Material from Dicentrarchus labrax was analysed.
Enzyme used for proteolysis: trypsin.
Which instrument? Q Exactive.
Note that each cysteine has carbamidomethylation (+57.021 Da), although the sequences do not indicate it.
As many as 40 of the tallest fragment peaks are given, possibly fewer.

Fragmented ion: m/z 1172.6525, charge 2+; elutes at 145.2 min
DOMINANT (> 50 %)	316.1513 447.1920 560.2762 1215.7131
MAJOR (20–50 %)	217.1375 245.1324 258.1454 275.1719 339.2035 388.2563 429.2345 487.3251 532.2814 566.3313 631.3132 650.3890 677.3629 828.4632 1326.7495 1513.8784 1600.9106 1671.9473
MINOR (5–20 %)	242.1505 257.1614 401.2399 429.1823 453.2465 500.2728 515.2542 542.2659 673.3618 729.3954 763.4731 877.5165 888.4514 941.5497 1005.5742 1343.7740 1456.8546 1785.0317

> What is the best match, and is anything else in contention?
MISDLIASGIQPLQNLYVIQK
Match confidence: 0.99

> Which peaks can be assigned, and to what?
217.1375: a2; 242.1505: int. IQ; 245.1324: b2; 257.1614: y2-H2O; 258.1454: y2-NH3; 275.1719: y2; 316.1513: int. ISD; 339.2035: int. IQP; 388.2563: y3; 429.1823: b4-H2O; 429.2345: int. ISDL; 447.1920: b4; 453.2465: int. PLQN; 487.3251: y4; 532.2814: a5; 542.2659: b5-H2O; 560.2762: b5; 566.3313: int. PLQNL; 650.3890: y5; 673.3618: b6; 729.3954: int. PLQNLY; 763.4731: y6; 877.5165: y7; 888.4514: b9; 1005.5742: y8; 1215.7131: y10; 1326.7495: y11-NH3; 1343.7740: y11; 1456.8546: y12; 1513.8784: y13; 1600.9106: y14; 1671.9473: y15; 1785.0317: y16

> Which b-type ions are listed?
b2, b4, b5, b6 and b9.